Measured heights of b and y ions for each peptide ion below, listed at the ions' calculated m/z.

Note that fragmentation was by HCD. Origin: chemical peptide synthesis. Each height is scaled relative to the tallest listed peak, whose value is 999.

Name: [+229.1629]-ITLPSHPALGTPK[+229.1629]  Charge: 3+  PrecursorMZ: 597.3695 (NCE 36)
  237.168|40 y2++
  316.202|20 y4++
  343.254|150 b1
  376.276|180 y1
  439.768|300 b6++
  444.302|200 b2
  456.789|80 y7++
  473.328|999 y2
  488.295|70 b7++
  523.813|210 b8++
  525.319|10 y8++
  557.386|559 b3
  574.376|120 y3
  580.355|40 b9++
  608.866|30 b10++
  617.361|20 y10++
  631.398|480 y4
  654.439|40 b4
  741.471|649 b5
  744.482|330 y5
  815.519|160 y6
  878.530|230 b6
  912.572|280 y7

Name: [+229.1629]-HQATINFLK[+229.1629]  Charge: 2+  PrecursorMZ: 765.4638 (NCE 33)
  367.229|999 b1
  376.276|809 y1
  447.753|90 b6++
  489.360|330 y2
  495.288|719 b2
  521.288|30 b7++
  566.325|390 b3
  636.428|320 y3
  667.372|380 b4
  750.471|619 y4
  780.457|290 b5
  863.555|310 y5
  894.500|250 b6
  964.603|360 y6
  1035.640|519 y7
  1041.568|250 b7
  1154.652|230 b8
  1163.699|519 y8

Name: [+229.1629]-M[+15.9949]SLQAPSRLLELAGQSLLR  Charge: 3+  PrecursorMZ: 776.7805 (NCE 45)
  175.119|999 y1
  288.203|100 y2
  377.206|40 b1
  401.287|60 y3
  464.238|60 b2
  488.319|80 y4
  577.322|60 b3
  616.378|40 y5
  673.399|190 y6
  684.920|50 y12++
  705.380|140 b4
  728.436|20 y13++
  736.411|70 b11++
  744.436|330 y7
  776.417|120 b5
  776.962|110 y14++
  812.481|80 y15++
  828.471|20 b13++
  857.520|430 y8
  876.510|50 y16++
  933.052|320 y17++
  976.568|180 y18++
  986.563|320 y9
  1099.647|320 y10
  1212.731|260 y11

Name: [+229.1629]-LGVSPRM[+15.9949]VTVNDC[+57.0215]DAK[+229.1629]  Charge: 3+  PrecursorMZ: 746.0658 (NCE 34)
  343.254|280 b1
  376.276|340 y1
  400.276|90 b2
  420.269|160 b6++
  447.313|999 y2
  493.786|30 b7++
  499.344|170 b3
  562.340|170 y3
  586.376|240 b4
  593.844|40 b9++
  643.379|50 b10++
  722.370|559 y4
  757.914|220 b12++
  837.397|140 y5
  837.929|80 b13++
  895.442|110 b14++
  930.961|20 b15++
  947.472|50 y15++
  951.440|150 y6
  1050.509|80 y7
  1151.556|40 y8
  1250.625|40 y9

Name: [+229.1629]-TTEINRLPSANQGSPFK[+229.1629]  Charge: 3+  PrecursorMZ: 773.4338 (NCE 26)
  310.702|195 y3++
  331.218|317 b1
  354.218|73 y4++
  376.276|317 y1
  432.266|97 b2
  472.772|341 b6++
  503.780|24 y7++
  523.344|97 y2
  529.314|292 b7++
  539.298|24 y8++
  561.308|341 b3
  577.840|24 b8++
  620.397|999 y3
  631.341|244 y10++
  656.875|73 b10++
  674.392|146 b4
  687.883|97 y11++
  707.429|219 y4
  713.896|219 b11++
  764.450|634 y5
  765.933|73 y12++
  777.925|414 b12++
  788.435|73 b5
  806.436|219 b13++
  822.955|171 y13++
  849.952|779 b14++
  879.497|439 y14++
  892.509|97 y6
  944.018|122 y15++
  972.013|171 b16++
  994.542|560 y16++
  1006.552|122 y7
  1057.620|73 b7
  1077.589|49 y8
  1164.621|49 y9
  1261.674|244 y10
  1374.758|49 y11